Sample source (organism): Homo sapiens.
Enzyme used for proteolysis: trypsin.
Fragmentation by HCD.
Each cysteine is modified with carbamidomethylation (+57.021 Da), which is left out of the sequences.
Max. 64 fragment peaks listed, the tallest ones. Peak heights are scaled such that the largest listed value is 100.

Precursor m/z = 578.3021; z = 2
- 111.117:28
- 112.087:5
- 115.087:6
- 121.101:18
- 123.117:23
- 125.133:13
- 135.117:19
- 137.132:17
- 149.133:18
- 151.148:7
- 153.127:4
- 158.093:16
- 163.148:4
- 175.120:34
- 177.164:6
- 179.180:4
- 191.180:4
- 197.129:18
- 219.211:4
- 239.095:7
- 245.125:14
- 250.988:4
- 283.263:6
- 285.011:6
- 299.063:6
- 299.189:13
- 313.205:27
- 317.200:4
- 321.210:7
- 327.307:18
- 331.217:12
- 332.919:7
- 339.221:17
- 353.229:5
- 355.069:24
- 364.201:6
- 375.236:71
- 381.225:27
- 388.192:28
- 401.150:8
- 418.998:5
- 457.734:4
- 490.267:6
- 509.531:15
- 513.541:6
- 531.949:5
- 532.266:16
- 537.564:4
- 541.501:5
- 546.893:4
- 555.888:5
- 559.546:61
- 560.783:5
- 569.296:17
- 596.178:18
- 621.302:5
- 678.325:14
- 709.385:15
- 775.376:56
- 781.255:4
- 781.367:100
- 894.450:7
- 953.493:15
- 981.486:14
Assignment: [Gln->pyro-Glu]-QLRPGMDLSR - almost certain
Modified residues: cyclisation to pyroglutamate on the N-terminus | Calculated mass: 1154.5866 Da | Intensity explained: 48% | Bonds covered: 7 of 9 | Protein match: Oxysterol-binding protein-related protein 5 (OSBPL5, Q9H0X9) | Organism: Homo sapiens | Stretches of unproven order: Q1-R3
Peak annotations:
- 111.117:28 = ?
- 112.087:5 = R-NH3 immonium
- 115.087:6 = ?
- 121.101:18 = ?
- 123.117:23 = ?
- 125.133:13 = ?
- 135.117:19 = ?
- 137.132:17 = ?
- 149.133:18 = ?
- 151.148:7 = ?
- 153.127:4 = ?
- 158.093:16 = y1-NH3
- 163.148:4 = ?
- 175.120:34 = y1
- 177.164:6 = ?
- 179.180:4 = ?
- 191.180:4 = ?
- 197.129:18 = a2
- 219.211:4 = ?
- 239.095:7 = ?
- 245.125:14 = y2-NH3
- 250.988:4 = ?
- 283.263:6 = ?
- 285.011:6 = ?
- 299.063:6 = ?
- 299.189:13 = ?
- 313.205:27 = ?
- 317.200:4 = ?
- 321.210:7 = ?
- 327.307:18 = ?
- 331.217:12 = ?
- 332.919:7 = ?
- 339.221:17 = ?
- 353.229:5 = a3
- 355.069:24 = ?
- 364.201:6 = b3-NH3
- 375.236:71 = y3
- 381.225:27 = b3
- 388.192:28 = y7++
- 401.150:8 = internal PGMD
- 418.998:5 = ?
- 457.734:4 = y8-NH3++
- 490.267:6 = y4
- 509.531:15 = ?
- 513.541:6 = ?
- 531.949:5 = ?
- 532.266:16 = ?
- 537.564:4 = ?
- 541.501:5 = ?
- 546.893:4 = ?
- 555.888:5 = ?
- 559.546:61 = ?
- 560.783:5 = ?
- 569.296:17 = precursor-H2O++
- 596.178:18 = ?
- 621.302:5 = y5
- 678.325:14 = y6
- 709.385:15 = ?
- 775.376:56 = y7
- 781.255:4 = ?
- 781.367:100 = b7
- 894.450:7 = b8
- 953.493:15 = a9
- 981.486:14 = b9